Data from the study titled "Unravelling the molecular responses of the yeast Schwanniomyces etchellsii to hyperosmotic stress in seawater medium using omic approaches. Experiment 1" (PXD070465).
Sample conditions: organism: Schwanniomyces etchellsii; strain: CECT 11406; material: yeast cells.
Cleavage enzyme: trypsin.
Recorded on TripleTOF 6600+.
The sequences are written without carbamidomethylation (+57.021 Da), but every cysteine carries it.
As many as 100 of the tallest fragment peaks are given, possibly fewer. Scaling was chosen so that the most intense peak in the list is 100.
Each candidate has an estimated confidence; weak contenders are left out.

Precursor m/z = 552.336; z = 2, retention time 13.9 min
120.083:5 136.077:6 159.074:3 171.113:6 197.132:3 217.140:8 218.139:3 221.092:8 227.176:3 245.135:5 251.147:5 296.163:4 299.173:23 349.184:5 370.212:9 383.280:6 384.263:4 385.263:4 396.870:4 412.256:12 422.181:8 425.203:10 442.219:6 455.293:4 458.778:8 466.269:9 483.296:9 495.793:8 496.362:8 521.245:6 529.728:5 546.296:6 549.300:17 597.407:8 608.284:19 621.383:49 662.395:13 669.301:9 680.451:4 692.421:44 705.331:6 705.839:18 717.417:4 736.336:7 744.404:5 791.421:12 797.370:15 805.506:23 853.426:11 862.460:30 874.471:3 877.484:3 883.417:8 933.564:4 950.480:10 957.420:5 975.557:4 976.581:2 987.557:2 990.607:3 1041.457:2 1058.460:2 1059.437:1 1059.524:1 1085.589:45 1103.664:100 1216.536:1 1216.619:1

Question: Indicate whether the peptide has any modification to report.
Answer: None to report.

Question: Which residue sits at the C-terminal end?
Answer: Arginine (R)

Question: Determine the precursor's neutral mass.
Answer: Neutral mass: 1102.657 Da; formula: (m/z − 1.00728) × 2.

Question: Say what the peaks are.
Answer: 621.38 (y(5)), 692.42 (y(6) +A), 805.51 (y(7) +I), 933.56 (y(8) +Q), 495.79 (y(9)++ +G), 171.11 (b(2) +LG), 299.17 (b(3) +Q), 412.26 (b(4) +I), 483.30 (b(5) +A), 458.78 (y(8)-NH3++), 466.27 (b(5)-NH3), 384.26 (a(4)), 1103.66 (p), 370.21 (GQIA internal)

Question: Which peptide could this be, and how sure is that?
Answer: LGQIAPHLVR (very strong, 99%)